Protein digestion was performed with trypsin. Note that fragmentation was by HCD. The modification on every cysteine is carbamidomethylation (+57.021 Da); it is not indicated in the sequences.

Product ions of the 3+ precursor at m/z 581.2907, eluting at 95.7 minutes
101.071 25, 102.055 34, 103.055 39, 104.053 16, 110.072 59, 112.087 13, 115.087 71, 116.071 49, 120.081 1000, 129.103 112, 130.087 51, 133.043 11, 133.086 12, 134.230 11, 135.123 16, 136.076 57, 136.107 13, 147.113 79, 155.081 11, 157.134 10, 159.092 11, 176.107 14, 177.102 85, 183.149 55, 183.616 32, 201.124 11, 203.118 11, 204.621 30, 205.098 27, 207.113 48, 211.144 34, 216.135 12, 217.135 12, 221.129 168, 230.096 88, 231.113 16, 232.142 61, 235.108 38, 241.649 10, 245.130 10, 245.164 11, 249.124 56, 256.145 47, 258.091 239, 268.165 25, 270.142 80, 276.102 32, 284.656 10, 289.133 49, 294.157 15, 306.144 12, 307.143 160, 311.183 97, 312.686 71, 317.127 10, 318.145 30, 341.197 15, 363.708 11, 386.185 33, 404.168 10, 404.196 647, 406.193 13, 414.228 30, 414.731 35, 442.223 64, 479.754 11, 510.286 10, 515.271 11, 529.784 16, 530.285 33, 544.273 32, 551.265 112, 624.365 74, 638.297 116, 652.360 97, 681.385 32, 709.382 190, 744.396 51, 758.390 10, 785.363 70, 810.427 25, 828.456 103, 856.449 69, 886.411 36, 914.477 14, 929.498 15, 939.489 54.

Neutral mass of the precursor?
1740.850 Da, obtained as 3 × (m/z − 1.00728).

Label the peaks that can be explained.
y1+ 147.11, y2+ 307.14, y3+ 404.20, y4+ 551.27, y5+ 638.30, y6+ 785.36, y7+ 886.41, b2+ 155.08, b3+ 311.18, b4+ 442.22, b5++ 270.14, b6+ 652.36, b7+ 709.38, b8+ 856.45, y1-H2O+ 129.10, y1-NH3+ 130.09, y2-H2O+ 289.13, y3-H2O+ 386.19, b3-NH3+ 294.16, b9-H2O+ 939.49, b10-NH3++ 544.27, a4+ 414.23, a6+ 624.37, a7+ 681.39, a8+ 828.46, internal GF-CO 177.10, internal PL-CO 183.15, internal GF 205.10, internal FS-CO 207.11, internal PL 211.14, internal FP-CO 217.14, internal FT-CO 221.13, internal PC-CO 230.10, internal FT-H2O 231.11, internal FS 235.11, internal FP 245.13, internal FT 249.12, internal PC 258.09, internal PLG 268.17, internal GFT 306.14, imm(M) 104.05, imm(R-NH3) 112.09, imm(F) 120.08, imm(C(cam)) 133.04

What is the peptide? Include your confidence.
GPRMPLGFTFSFPCK
Reliability: confident